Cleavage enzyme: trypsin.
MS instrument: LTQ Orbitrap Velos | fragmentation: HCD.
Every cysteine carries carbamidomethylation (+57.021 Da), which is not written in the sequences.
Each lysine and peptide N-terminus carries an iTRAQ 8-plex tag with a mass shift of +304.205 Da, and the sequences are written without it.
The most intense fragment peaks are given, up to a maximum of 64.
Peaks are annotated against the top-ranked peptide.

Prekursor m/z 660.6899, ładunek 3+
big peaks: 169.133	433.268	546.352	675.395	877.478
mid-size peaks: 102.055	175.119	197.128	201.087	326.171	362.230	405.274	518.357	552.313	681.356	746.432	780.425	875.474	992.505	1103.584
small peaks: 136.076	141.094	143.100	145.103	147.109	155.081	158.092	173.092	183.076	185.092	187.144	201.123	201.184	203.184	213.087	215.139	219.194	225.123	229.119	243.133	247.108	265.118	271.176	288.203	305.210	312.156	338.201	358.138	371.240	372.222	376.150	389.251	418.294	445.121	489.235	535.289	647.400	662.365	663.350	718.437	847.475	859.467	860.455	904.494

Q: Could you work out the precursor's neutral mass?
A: Neutral mass = 3 × (m/z − 1.00728) = 1979.048 Da.

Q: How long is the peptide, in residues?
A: The peptide has 15 residues.

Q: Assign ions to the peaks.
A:
102.055 Imm-E
136.076 Imm-Y
158.092 y1-NH3
169.133 internal PV-CO
173.092 internal EA-CO
175.119 y1
183.076 internal EA-H2O
185.092 internal DP-CO
187.144 internal TL-CO
197.128 internal PV
201.087 internal EA
201.123 internal LD-CO
213.087 internal DP
215.139 internal TL
225.123 internal IE-H2O
229.119 internal LD
243.133 internal IE
247.108 internal YT-H2O
265.118 internal YT
271.176 y2-NH3
288.203 y2
305.210 intact tag
312.156 internal DPV
326.171 internal LDP
362.230 b1
371.240 y3-H2O
372.222 y3-NH3
389.251 y3
405.274 a2
433.268 b2
489.235 internal PVEY
518.357 a3
535.289 y4-NH3
546.352 b3
552.313 y4
647.400 a4
663.350 y5-H2O
675.395 b4
681.356 y5
718.437 a5
746.432 b5
780.425 y6
847.475 a6
859.467 y7-H2O
860.455 y7-NH3
875.474 b6
877.478 y7
992.505 y8
1103.584 b8

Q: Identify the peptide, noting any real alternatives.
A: GAIEAELDPVEYTLR
Assignment confidence: 99%

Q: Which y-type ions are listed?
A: y1, y2, y3, y4, y5, y6, y7 and y8.